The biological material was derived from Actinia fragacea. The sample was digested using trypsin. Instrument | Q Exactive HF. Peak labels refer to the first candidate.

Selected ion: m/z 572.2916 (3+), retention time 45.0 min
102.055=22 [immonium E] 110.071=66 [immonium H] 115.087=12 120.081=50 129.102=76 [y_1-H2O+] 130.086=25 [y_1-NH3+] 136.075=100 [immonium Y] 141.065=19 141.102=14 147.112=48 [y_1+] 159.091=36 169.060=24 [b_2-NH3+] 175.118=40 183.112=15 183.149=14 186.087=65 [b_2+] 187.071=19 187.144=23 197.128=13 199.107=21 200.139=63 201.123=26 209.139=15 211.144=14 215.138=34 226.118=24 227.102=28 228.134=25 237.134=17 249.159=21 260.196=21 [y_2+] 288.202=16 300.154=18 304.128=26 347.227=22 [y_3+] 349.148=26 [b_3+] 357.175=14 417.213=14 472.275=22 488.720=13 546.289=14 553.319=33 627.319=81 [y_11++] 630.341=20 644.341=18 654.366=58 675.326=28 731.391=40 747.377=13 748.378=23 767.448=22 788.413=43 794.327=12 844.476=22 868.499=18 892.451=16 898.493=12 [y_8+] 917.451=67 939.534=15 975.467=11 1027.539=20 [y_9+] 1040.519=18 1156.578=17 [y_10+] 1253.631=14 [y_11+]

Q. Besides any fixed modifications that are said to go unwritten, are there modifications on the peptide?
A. None to report.

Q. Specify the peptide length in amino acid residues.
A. Residue count: 15.

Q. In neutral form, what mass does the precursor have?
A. The calculation (m/z − 1.00728) × 3 returns 1713.853 Da.

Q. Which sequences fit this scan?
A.
1. ANYLPEESDHVISIK (prob. 99%)
Probably co-isolated: NPHVITIATLTGHAIR [z=3] - y_1+ 175.118, y_2+ 288.202, y_5+ 553.319, y_6+ 654.366, y_7+ 767.448, y_8+ 868.499, y_9+ 939.534